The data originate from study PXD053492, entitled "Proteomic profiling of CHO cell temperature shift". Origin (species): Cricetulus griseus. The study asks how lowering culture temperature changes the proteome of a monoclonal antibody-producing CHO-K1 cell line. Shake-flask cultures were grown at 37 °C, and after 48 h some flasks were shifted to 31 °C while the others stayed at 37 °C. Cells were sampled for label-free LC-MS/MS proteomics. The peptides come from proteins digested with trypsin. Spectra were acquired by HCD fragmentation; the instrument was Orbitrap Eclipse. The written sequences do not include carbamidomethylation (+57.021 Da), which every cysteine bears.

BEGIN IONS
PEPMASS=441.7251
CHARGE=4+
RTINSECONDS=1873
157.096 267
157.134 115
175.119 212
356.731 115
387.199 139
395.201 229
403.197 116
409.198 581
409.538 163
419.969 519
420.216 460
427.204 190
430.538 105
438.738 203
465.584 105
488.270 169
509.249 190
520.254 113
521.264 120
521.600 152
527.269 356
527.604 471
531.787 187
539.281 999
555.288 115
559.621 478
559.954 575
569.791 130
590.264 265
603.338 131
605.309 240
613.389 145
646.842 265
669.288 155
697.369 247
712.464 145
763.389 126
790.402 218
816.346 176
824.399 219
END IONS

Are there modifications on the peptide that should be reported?
None.

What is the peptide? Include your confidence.
SPGETSKPRPFAGGGYR, high

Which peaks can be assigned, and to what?
175.12 -> y1; 395.20 -> y3; 509.25 -> y5; 824.40 -> y8; 539.28 -> y10^2+; 646.84 -> y12^2+; 697.37 -> y13^2+; 790.40 -> y15^2+; 527.27 -> y15^3+; 559.62 -> y16^3+; 419.97 -> y16^4+; 157.10 -> a2; 420.22 -> y16^4+ 13C; 527.60 -> y15^3+ 13C; 559.95 -> y16^3+ 13C